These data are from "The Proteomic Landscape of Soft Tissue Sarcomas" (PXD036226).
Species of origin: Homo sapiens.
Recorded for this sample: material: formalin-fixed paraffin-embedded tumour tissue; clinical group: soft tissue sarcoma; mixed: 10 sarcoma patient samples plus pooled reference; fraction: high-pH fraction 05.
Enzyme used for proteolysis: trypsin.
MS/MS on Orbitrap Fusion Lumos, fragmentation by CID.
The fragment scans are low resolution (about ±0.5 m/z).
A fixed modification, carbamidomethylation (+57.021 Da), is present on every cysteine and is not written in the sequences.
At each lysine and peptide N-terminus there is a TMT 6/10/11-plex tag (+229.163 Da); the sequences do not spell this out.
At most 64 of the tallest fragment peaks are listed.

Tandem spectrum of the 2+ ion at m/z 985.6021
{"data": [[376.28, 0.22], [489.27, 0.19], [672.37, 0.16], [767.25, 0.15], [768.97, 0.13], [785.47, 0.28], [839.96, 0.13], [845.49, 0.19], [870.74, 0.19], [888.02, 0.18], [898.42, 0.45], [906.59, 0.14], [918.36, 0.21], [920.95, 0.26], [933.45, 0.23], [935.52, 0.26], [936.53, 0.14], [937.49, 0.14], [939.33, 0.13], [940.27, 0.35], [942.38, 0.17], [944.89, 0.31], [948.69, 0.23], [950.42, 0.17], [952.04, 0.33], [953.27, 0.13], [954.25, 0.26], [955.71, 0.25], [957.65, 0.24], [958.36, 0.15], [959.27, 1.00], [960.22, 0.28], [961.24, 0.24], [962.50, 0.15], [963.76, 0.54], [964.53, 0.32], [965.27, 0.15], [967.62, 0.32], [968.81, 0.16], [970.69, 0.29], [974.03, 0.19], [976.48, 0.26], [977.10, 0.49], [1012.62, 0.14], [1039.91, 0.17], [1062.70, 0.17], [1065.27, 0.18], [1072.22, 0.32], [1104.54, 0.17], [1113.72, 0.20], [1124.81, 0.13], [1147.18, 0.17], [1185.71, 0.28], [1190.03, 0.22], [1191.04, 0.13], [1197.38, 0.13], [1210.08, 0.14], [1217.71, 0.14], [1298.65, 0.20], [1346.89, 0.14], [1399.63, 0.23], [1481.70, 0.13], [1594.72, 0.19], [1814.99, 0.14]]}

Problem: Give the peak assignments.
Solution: 959.27 is y6 | 898.42 is b6 | 1072.22 is y7 | 960.22 is y6 13C | 785.47 is b5 | 1185.71 is y8 | 976.48 is prec-H2O 2+ | 1399.63 is y10 | 376.28 is y1 | 1298.65 is y9 | 1594.72 is b12 | 845.49 is y5 | 489.27 is y2 | 942.38 is y6-NH3 | 672.37 is b4 | 767.25 is b5-H2O | 1481.70 is b11

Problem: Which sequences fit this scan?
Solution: NLNTLLLNNNQIK, probability 0.99